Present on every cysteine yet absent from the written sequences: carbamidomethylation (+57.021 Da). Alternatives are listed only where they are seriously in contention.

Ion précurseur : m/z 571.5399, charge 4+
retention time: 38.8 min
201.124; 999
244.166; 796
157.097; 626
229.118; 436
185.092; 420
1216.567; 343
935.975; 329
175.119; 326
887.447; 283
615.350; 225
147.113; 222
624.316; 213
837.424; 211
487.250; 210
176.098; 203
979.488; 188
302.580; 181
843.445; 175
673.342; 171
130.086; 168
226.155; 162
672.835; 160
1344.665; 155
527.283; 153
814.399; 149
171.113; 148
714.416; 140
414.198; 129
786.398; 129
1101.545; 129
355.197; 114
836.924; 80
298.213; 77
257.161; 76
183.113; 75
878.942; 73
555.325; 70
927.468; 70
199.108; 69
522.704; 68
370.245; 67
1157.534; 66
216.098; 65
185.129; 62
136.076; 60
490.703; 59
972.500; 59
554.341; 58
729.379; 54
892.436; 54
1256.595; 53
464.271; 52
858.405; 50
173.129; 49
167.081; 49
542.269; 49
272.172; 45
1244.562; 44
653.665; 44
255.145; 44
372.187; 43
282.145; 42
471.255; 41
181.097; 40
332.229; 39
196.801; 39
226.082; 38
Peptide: VEPSPTTNIKDEEEVKNEPK
Chance of being right: 99%
Other possibilities: n/a
Modifications: none
Calculated monoisotopic mass: 2282.1278 Da
Mass error: +1.2 ppm
Matched intensity: 75%
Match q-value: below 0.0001
From protein: Protein TIC 40, chloroplastic (KK1_015576, A0A151SZG0)
Position in protein: 203-222
Species: Cajanus cajan
Order taken from the database: V1-E2, N17-E18
Peak annotations: 147.113 -> y1 | 244.166 -> y2 | 487.250 -> y4 | 615.350 -> y5 | 714.416 -> y6 | 972.500 -> y8 | 1101.545 -> y9 | 1216.567 -> y10 | 1344.665 -> y11 | 672.835 -> y11²⁺ | 729.379 -> y12²⁺ | 786.398 -> y13²⁺ | 836.924 -> y14²⁺ | 887.447 -> y15²⁺ | 935.975 -> y16²⁺ | 624.316 -> y16³⁺ | 979.488 -> y17²⁺ | 229.118 -> b2 | 130.086 -> y1-NH3 | 226.155 -> y2-H2O | 355.197 -> y3-H2O | 542.269 -> y9-H2O²⁺ | 878.942 -> y15-NH3²⁺ | 927.468 -> y16-NH3²⁺ | 201.124 -> a2 | 157.097 -> internal PS-CO | 167.081 -> internal PS-H2O | 171.113 -> internal PT-CO | 181.097 -> internal PT-H2O | 185.092 -> internal PS | 199.108 -> internal PT | 216.098 -> internal TN | 282.145 -> internal PSP | 372.187 -> internal KNE | 414.198 -> internal PTTN | 471.255 -> internal NIKD | 527.283 -> internal PTTNI | 673.342 -> y11²⁺ isotope

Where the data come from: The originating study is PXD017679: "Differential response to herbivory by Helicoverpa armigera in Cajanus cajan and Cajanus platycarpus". The sample comes from Cajanus cajan. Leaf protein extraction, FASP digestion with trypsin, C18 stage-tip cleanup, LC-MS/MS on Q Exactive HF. Sample details: material: leaf. Cleavage enzyme: trypsin. Data acquired on Q Exactive HF.